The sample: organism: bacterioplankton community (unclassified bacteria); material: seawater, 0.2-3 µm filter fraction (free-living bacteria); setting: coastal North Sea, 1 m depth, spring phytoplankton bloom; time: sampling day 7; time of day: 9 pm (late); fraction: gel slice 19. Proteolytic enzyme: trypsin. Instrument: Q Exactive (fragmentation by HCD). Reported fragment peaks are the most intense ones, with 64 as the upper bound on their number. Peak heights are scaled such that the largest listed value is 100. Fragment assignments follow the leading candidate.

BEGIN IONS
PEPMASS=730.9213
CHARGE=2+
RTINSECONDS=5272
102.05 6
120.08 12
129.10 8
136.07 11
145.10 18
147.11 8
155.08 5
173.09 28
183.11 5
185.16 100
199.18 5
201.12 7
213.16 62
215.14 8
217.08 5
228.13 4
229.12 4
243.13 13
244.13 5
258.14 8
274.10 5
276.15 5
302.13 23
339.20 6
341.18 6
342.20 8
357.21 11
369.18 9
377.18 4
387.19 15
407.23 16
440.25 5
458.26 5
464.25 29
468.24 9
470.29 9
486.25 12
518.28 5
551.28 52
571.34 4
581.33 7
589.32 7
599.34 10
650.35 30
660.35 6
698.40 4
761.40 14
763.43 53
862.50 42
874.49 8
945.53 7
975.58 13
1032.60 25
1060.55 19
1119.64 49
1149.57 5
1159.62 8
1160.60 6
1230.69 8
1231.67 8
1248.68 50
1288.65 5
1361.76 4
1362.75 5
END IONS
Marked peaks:
102.05 → Imm-E
129.10 → y1-H2O
136.07 → Imm-Y
147.11 → y1
155.08 → internal-GP
185.16 → a2
213.16 → b2
215.14 → internal-LE-CO
217.08 → internal-ES
243.13 → internal-LE
244.13 → internal-VSG
258.14 → internal-SGL
274.10 → internal-ESG
341.18 → internal-VSGP
342.20 → b3
357.21 → internal-SGLV
387.19 → internal-LESG
407.23 → y3
458.26 → a5
464.25 → y4
468.24 → b5-H2O
486.25 → b5
551.28 → y5
571.34 → a6
581.33 → b6-H2O
599.34 → b6
650.35 → y6
698.40 → b7
763.43 → y7
862.50 → y8
975.58 → y9
1032.60 → y10
1119.64 → y11
1248.68 → y12
1361.76 → y13
1362.75 → y13 isotope
Peptide call: VLESGLVLVSGPYK
Conf.: very strong
Other candidates: none
Mods: none; Chemical formula: C68H113N15O20; Theoretical neutral mass: 1459.8286 Da; Backbone bonds with an ion: 12 of 13; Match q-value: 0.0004; Order taken from the database: P12-Y13